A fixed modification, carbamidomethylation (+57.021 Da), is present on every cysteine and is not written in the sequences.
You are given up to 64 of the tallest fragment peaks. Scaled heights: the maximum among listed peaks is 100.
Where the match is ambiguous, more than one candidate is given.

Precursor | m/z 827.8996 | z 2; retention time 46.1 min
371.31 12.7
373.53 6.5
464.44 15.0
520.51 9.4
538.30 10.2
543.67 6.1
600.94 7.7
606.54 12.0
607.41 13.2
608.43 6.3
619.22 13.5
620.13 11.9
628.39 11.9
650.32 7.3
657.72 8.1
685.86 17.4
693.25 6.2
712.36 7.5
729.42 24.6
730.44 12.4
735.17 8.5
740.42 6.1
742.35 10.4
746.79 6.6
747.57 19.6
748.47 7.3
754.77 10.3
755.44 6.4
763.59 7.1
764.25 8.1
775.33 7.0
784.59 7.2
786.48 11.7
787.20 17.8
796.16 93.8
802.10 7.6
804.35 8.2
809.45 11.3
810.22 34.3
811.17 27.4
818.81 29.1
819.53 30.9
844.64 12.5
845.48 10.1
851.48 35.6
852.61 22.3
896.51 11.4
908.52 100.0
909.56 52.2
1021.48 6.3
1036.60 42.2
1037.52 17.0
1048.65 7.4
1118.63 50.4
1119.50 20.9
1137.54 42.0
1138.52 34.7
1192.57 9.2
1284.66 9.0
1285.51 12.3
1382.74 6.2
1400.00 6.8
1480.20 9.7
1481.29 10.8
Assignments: 373.53 y3 | 520.51 y4 | 607.41 y5 | 851.48 y7 | 908.52 y8 | 1036.60 y9 | 1137.54 y10 | 1284.66 y11 | 371.31 b4 | 619.22 b6 | 747.57 b7 | 804.35 b8 | 1048.65 b10 | 1382.74 y12-17 | 729.42 b7-18 | 786.48 b8-18 | 1118.63 b11-17 | 818.81 precursor-18(2+) | 608.43 y5 13C | 748.47 b7 13C | 852.61 y7 13C | 909.56 y8 13C | 1037.52 y9 13C | 1119.50 b11-17 13C | 1138.52 y10 13C
Candidates, best first:
#1 GPTDFTQGPFSM(+15.99)VVR, 0.99
Chemical formula: C73H111N19O23S
Calculated monoisotopic mass: 1653.7821 Da
Precursor error: +1.5 ppm
Backbone bonds with an ion: 8 of 14
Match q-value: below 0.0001
Order not shown by the fragments: G1-D4, P9-F10, V13-R15

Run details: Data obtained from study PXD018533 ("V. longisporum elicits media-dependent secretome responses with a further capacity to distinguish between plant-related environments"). The sample was prepared from Verticillium longisporum. Peptides were produced with trypsin as the protease. The measurements used LTQ Orbitrap Velos as the mass spectrometer and CID for fragmentation. Fragment tolerance: 0.5 m/z.